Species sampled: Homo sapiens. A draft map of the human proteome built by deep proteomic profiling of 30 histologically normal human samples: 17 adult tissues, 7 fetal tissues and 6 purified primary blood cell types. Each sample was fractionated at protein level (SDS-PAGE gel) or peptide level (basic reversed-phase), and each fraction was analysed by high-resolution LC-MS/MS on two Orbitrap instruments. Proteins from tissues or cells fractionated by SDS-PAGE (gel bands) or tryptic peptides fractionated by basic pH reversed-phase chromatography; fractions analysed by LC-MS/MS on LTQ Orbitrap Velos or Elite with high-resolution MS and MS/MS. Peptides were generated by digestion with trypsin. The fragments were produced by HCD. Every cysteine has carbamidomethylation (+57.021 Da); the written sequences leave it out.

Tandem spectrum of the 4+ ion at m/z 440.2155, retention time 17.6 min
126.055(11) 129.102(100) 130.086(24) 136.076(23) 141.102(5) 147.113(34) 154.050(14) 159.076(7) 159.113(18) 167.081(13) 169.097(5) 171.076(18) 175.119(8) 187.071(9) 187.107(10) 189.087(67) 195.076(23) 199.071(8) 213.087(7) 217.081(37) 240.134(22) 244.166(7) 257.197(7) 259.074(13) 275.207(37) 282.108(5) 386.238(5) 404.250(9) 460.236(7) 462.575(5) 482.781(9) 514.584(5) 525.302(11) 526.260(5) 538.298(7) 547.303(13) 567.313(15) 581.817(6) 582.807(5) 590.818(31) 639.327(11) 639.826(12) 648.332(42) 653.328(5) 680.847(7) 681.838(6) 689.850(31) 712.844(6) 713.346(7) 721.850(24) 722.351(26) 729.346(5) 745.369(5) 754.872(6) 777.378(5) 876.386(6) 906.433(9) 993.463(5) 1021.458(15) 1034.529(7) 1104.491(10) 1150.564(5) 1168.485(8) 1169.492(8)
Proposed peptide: VSEM(+15.99)DSERLQYEKK
Confidence: secure
Formula: C73H120N20O28S
Share of listed intensity explained: 55%
Bond coverage: 10 of 13
Observed mass: 1756.833 Da
Order not shown by the fragments: V1-S2, R8-Q10
Fragment assignments:
129.102 y1-H2O
130.086 y1-NH3
136.076 imm. Y
147.113 y1
159.113 a2
169.097 b2-H2O
187.107 b2
257.197 y2-H2O
275.207 y2
386.238 y3-H2O
404.250 y3
482.781 y7(2+)
538.298 y8-H2O(2+)
547.303 y8(2+)
567.313 y4
581.817 y9-H2O(2+)
590.818 y9(2+)
639.327 y10-H2O(2+)
639.826 y10-H2O(2+) isotope
648.332 y10(2+)
689.850 y11-CH4SO(2+)
712.844 y11-H2O(2+)
713.346 y11-H2O(2+) isotope
721.850 y11(2+)
722.351 y11(2+) isotope